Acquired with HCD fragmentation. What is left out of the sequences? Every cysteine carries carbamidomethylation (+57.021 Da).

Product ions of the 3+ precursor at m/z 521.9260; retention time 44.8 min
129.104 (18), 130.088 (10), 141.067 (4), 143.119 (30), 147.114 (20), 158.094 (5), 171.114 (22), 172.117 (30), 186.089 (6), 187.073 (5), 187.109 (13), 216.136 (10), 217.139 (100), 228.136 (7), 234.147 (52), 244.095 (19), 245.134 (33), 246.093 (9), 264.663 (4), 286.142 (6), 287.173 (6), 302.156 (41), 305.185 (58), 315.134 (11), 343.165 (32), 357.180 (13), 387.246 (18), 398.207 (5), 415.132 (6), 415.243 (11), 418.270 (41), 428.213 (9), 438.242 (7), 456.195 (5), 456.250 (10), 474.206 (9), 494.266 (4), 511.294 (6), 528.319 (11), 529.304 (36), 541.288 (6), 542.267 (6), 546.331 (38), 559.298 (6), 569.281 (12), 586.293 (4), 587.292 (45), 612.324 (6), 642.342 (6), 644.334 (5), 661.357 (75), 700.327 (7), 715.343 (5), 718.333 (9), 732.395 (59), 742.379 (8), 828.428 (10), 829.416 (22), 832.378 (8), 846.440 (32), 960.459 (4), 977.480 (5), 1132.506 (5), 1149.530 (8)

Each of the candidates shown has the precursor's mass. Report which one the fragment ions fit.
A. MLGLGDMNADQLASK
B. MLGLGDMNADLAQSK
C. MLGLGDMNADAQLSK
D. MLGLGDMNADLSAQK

Result: A, MLGLGDMNADQLASK. Matches (b and y ions) = 16 for A, 14 for B, 14 for C and 13 for D.

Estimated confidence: near certain, 99%
Assigned peaks:
ion	m/z
y(1)	147.114
y(2)	234.147
y(3)	305.185
y(4)	418.270
y(5)	546.331
y(6)	661.357
y(7)	732.395
y(8)	846.440
y(9)	977.480
y(11)	1149.530
b(2)	245.134
b(3)	302.156
b(4)	415.243
b(6)	587.292
b(7)	718.333
b(8)	832.378
y(1)-H2O	129.104
y(1)-NH3	130.088
y(2)-H2O	216.136
y(3)-H2O	287.173
y(5)-H2O	528.319
y(5)-NH3	529.304
y(5)-H2O(2+)	264.663
y(6)-NH3	644.334
y(8)-H2O	828.428
y(8)-NH3	829.416
y(9)-NH3	960.459
y(11)-NH3	1132.506
b(6)-H2O	569.281
b(7)-H2O	700.327
a(2)	217.139
a(4)	387.246
a(6)	559.298
internal LG-CO	143.119
internal NA-CO	158.094
internal LG	171.114
internal NA	186.089
internal AD	187.073
internal GLG	228.136
internal DQ	244.095
internal MN	246.093
internal LGD	286.142
internal ADQ	315.134
internal GLGD	343.165
internal DQL	357.180